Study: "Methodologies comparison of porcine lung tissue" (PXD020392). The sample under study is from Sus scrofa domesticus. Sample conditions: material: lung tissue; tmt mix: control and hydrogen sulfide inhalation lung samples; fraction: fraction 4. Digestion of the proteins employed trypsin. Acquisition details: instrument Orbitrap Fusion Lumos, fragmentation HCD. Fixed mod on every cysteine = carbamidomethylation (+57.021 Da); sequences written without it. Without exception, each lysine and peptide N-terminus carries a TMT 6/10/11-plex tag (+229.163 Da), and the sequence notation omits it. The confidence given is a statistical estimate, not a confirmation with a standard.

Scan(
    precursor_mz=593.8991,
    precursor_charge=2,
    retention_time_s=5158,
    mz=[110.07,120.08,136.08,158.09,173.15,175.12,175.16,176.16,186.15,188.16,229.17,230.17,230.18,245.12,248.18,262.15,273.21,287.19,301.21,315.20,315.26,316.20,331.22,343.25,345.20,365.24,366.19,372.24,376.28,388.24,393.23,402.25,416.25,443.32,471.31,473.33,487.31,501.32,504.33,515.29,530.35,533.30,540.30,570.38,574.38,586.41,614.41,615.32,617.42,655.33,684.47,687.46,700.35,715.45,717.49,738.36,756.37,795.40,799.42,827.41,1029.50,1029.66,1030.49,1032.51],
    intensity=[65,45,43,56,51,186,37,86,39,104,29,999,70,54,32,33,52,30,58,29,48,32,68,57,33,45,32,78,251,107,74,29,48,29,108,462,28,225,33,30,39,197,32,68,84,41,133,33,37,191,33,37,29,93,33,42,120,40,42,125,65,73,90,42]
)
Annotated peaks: 230.17 [tag ion]; 273.21 [a1+]; 301.21 [b1+]; 372.24 [b2+]; 376.28 [y1+]; 443.32 [a3+]; 471.31 [b3+]; 487.31 [y2-NH3+]; 504.33 [y2+]; 570.38 [b4+]; 617.42 [y3+]
Possible peptides: {"AAVVLQK": "80%", "AAVVIQK": "10%"}
These differ only by I and L, which have the same mass.
Likely also present: TGLITPK (2+), giving 388.24 [b2+]; 473.33 [y2+]; 501.32 [b3+]; 574.38 [y3+]; 614.41 [b4+]; 687.46 [y4+]; 715.45 [b5+]